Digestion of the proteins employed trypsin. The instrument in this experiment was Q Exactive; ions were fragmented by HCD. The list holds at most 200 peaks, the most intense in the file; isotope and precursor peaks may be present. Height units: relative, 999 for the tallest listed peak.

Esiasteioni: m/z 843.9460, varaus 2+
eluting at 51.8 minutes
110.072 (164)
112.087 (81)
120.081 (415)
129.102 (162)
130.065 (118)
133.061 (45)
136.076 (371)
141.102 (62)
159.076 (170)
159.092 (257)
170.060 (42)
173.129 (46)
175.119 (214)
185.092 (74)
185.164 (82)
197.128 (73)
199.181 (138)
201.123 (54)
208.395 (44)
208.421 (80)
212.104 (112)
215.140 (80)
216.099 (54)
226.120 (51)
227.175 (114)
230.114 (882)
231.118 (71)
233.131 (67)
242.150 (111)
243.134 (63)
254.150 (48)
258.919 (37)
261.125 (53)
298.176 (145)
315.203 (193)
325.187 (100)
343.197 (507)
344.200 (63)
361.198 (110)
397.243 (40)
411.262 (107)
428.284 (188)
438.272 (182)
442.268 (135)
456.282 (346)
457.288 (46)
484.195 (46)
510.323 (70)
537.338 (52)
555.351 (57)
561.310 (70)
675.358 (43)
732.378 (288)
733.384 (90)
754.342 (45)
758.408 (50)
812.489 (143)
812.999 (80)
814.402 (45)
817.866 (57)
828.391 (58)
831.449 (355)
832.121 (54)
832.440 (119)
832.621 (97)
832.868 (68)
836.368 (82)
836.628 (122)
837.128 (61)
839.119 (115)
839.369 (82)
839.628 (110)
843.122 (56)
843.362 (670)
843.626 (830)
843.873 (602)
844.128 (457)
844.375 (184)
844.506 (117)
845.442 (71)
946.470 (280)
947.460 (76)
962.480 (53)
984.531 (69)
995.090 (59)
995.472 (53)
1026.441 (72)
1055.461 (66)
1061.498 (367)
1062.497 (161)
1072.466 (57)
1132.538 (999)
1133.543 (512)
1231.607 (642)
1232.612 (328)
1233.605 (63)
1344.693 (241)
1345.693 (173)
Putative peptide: TGALLVADDVGNTVWR
Match probability: 99%
Not ruled out: -
PTMs: none
Elemental formula: C74H119N21O24
Precursor error: +2.2 ppm
Intensity explained: 54%
Bond coverage: 13 of 15
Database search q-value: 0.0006
Neutral mass: 1685.877 Da
Residues the ladder does not order: T1-G2, T13-V14
Ions assigned:
- y(10), 1132.538
- b(3), 230.114
- y(11), 1231.607
- y(10) isotope, 1133.543
- b(4), 343.197
- y(9), 1061.498
- y(7), 831.449
- b(5), 456.282
- y(11) isotope, 1232.612
- y(6), 732.378
- y(8), 946.470
- Imm-W, 159.092
- y(12), 1344.693
- y(1), 175.119
- a(4), 315.203
- a(5), 428.284
- b(5)-H2O, 438.272
- y(12) isotope, 1345.693
- b(2), 159.076
- y(9) isotope, 1062.497
- internal LL-CO, 199.181
- internal LL, 227.175
- b(3)-H2O, 212.104
- internal GAL, 242.150
- y(2), 361.198
- b(4)-H2O, 325.187
- y(6) isotope, 733.384
- Imm-R-NH3, 112.087
- b(3) isotope, 231.118
- y(4), 561.310
- b(4) isotope, 344.200
- y(11) 2nd isotope, 1233.605
- b(6), 555.351
- internal TV, 201.123
- internal NT, 216.099
- b(6)-H2O, 537.338
- b(5) isotope, 457.288
- internal TV-CO, 173.129
- y(5), 675.358